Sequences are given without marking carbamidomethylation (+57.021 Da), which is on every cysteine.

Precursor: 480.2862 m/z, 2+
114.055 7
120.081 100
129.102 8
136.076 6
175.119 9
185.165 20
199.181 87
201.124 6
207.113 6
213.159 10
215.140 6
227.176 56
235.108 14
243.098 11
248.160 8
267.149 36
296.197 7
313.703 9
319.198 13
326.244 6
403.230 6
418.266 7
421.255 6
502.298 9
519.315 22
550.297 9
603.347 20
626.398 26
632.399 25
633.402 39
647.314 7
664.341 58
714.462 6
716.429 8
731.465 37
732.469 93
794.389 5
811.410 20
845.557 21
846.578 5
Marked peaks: 175.12 -> y1 | 626.40 -> y6 | 313.70 -> y6++ | 235.11 -> b2 | 207.11 -> a2 | 136.08 -> immonium Y
Interpretation: YAVPLAGLR [highly likely]
Modified residues: none | Formula: C45H74N12O11 | Calculated monoisotopic mass: 958.5600 Da | Mass error: -2.2 ppm | Bonds covered: 3 of 8 | Protein: DNA-dependent protein kinase catalytic subunit (Prkdc, P97313) | Taxon: Mus musculus | Order not fixed by the main ion series: Y1-A2, P4-L8
Likely co-fragmented peptide: LLVITVATK/2 at m/z 479.32, with 227.18 -> b2 | 248.16 -> y2 | 319.20 -> y3 | 326.24 -> b3 | 418.27 -> y4 | 519.32 -> y5 | 632.40 -> y6 | 731.47 -> y7

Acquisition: Biological source: Mus musculus. The sample: material: primary myoblasts; genotype: floxed control (Tnf flox); time: 2 days differentiation; extract: nuclear protein fraction. Enzyme: trypsin. Fragmentation by HCD; spectra measured on Orbitrap Exploris 480.